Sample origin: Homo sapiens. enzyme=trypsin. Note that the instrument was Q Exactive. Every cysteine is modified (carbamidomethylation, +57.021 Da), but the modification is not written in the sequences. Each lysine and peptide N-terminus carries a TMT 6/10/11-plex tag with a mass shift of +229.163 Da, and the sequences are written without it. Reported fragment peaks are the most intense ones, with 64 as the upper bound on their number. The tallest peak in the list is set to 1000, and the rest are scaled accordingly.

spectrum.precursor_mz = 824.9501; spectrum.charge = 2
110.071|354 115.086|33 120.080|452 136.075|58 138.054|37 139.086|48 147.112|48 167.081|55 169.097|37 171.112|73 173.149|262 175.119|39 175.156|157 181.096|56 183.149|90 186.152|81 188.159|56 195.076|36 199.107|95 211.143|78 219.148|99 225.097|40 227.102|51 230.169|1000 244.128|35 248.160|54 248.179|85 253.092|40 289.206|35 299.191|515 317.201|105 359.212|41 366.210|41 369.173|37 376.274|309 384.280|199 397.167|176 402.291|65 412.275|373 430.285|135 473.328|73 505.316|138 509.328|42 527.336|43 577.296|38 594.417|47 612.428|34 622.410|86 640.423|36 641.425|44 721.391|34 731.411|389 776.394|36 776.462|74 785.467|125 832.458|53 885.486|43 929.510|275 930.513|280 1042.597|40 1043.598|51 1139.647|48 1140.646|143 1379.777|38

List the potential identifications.
S[Phospho]LPLPTPEEK (near certain)

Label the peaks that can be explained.
376.274: y1+
505.316: y2+
731.411: y4+
832.458: y5+
929.510: y6+
1042.597: y7+
1139.647: y8+
397.167: b1+
412.275: b2-H3PO4+
509.328: b3-H3PO4+
622.410: b4-H3PO4+
369.173: a1+
230.169: whole tag
930.513: y6+ isotope
1043.598: y7+ isotope

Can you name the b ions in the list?
b1.